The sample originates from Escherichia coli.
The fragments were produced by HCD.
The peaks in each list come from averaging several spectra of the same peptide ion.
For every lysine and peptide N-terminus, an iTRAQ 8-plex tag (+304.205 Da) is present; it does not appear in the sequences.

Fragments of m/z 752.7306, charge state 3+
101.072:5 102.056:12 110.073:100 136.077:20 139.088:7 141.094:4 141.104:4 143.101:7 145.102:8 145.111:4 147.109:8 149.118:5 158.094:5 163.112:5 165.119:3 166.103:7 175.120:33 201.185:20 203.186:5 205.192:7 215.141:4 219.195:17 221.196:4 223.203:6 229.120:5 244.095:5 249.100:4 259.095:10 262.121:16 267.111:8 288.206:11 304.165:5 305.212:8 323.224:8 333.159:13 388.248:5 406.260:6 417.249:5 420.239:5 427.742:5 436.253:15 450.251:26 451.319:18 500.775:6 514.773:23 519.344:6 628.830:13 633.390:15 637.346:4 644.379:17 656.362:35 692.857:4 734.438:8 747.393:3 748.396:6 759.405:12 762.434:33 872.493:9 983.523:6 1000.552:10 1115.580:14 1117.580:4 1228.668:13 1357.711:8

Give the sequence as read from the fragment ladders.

The precursor ion (m/z 752.7306, charge 3+) has a neutral mass of 2255.170 Da.

From a start of water plus a proton (19.018), the y ions read from the C-terminal end:
y1 175.120: +156.102 = R
y2 304.165: +129.045 = E
y3 417.249: +113.084 = L/I
y5 644.379: +227.130 = tentatively A + R, or L/I + N, or Q + V, order unknown
y6 759.405: +115.026 = D
y7 872.493: +113.088 = L/I
y8 1000.552: +128.059 = Q
y9 1115.580: +115.028 = D
y10 1228.668: +113.088 = L/I
y11 1357.711: +129.043 = E
Going from the last y ion to the whole peptide (MH+): 898.47 = a stretch of undetermined residues

Starting from a proton (1.007), the b series reads from the N-terminus:
b1 406.260: +405.253 = T with the terminal +304.21
b2 519.344: +113.084 = L/I
b3 633.390: +114.046 = N
b4 762.434: +129.044 = E

Given the precursor mass, the b ion at 762.434 and the y ion at 1357.711 break bonds that are 137.04 apart: H

These steps get as far as TLNEHELDQLD[gap 227.130]LER, leaving the gaps open. L = Leu or Ile.

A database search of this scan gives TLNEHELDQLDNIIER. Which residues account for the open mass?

Gap 227.130 -> NI (227.127)
Whole peptide: calculated 2255.170 Da, measured 2255.170.

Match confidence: high
Fragment ions:
imm Q 101.072
imm E 102.056
imm H 110.073
y(1)-17 158.094
y(1) 175.120
int(LD) 229.120
int(NE) 244.095
int(EH-18) 249.100
int(EH) 267.111
y(2) 304.165
tag ion 305.212
b(1) 406.260
y(3) 417.249
y(7)-18^2+ 427.742
b(5)^2+ 450.251
y(8)^2+ 500.775
b(6)^2+ 514.773
b(2) 519.344
b(8)^2+ 628.830
b(3) 633.390
y(5) 644.379
b(9)^2+ 692.857
a(4) 734.438
y(6) 759.405
b(4) 762.434
y(7) 872.493
y(8)-17 983.523
y(8) 1000.552
y(9) 1115.580
y(10) 1228.668
y(11) 1357.711